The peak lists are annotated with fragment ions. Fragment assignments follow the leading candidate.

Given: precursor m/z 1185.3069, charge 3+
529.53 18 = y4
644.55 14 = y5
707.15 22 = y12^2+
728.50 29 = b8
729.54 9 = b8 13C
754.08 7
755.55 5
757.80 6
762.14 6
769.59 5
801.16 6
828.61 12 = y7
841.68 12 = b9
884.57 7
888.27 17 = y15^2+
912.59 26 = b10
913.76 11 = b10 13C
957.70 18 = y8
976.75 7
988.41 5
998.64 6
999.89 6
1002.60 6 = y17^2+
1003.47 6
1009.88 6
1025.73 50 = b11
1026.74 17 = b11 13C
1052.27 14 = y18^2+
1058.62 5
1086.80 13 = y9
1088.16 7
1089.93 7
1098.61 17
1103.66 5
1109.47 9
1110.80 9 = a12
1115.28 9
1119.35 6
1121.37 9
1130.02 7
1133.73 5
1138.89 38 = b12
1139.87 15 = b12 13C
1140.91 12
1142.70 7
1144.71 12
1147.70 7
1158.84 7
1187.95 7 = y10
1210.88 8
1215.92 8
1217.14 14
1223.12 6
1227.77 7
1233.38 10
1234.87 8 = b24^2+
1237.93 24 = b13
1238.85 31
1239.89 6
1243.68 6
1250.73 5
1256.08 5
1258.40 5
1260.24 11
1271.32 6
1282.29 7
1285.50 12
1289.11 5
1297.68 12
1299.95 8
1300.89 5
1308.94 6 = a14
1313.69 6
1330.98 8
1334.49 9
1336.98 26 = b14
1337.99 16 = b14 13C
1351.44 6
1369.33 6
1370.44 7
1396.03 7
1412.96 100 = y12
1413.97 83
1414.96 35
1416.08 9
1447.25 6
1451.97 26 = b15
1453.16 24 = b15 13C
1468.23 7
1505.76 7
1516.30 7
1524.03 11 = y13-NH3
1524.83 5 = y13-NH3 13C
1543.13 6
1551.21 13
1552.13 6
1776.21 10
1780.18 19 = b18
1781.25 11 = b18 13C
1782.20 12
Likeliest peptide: SRGGALADIAILVVDVNDSFQPQTEEAIDILKR [very likely]
Calculated mass: 3552.8788 Da
Precursor error: +5.7 ppm
Bonds covered: 17 of 32
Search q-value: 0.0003
From protein: Probable translation initiation factor IF-2 (infB, A0A8T5C3N7)
Residues: 96-128
Precursor neutral mass: 3552.899 Da

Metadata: Sample species: Haloferax volcanii. Sample details: material: cytoplasmic extract, nickel affinity eluate; extract: His6-tag co-affinity isolation, tryptic digest. Protease used: trypsin. Instrument: LTQ Orbitrap Velos (fragmentation by CID). Low-resolution MS/MS; allow 0.5 m/z on fragment masses.